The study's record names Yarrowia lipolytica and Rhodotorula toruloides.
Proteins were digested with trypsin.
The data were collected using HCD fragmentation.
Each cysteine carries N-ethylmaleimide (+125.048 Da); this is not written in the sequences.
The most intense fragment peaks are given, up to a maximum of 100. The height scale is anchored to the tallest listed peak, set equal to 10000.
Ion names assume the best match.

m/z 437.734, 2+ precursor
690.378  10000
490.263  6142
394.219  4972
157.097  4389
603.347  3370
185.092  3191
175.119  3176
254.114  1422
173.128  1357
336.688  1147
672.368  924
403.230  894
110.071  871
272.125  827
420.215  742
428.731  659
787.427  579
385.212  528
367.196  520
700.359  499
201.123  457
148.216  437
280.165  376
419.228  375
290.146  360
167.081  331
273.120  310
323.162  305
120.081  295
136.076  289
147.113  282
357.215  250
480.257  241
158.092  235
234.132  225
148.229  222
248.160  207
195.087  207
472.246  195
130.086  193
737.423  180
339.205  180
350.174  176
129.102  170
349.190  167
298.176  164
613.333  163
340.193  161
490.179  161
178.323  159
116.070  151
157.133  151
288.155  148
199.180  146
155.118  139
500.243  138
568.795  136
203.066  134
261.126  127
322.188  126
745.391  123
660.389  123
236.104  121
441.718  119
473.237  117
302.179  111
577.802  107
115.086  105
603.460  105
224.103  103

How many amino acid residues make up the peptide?
A total of 8 residues.

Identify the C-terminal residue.
That is arginine (R).

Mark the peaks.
[(175.119, "y1 +R"), (290.146, "y2 +D"), (403.230, "y3 +I"), (490.263, "y4 +S"), (603.347, "y5 +L"), (302.179, "y5++"), (690.378, "y6 +S"), (787.427, "y7 +P"), (394.219, "y7++"), (185.092, "b2 +SP"), (272.125, "b3 +S"), (385.212, "b4 +L"), (158.092, "y1-NH3"), (273.120, "y2-NH3"), (473.237, "y4-NH3"), (672.368, "y6-H2O"), (336.688, "y6-H2O++"), (167.081, "b2-H2O"), (254.114, "b3-H2O"), (367.196, "b4-H2O"), (157.097, "a2"), (357.215, "a4"), (428.731, "precursor-H2O++"), (173.128, "int SL-CO"), (201.123, "int SL"), (280.165, "int PSL-H2O"), (288.155, "int SLS"), (298.176, "int PSL")]

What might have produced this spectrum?
SPSLSIDR (99%)

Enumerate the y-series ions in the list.
y1, y2, y3, y4, y5, y6 and y7.

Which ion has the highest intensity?
It is y6 at m/z 690.378: the last 6 residues (SLSIDR), charge 1+.

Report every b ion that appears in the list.
b2, b3 and b4.

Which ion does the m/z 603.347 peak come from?
The ion y5 gives the peak at m/z 603.347; it corresponds to the last 5 residues (LSIDR), charge 1+.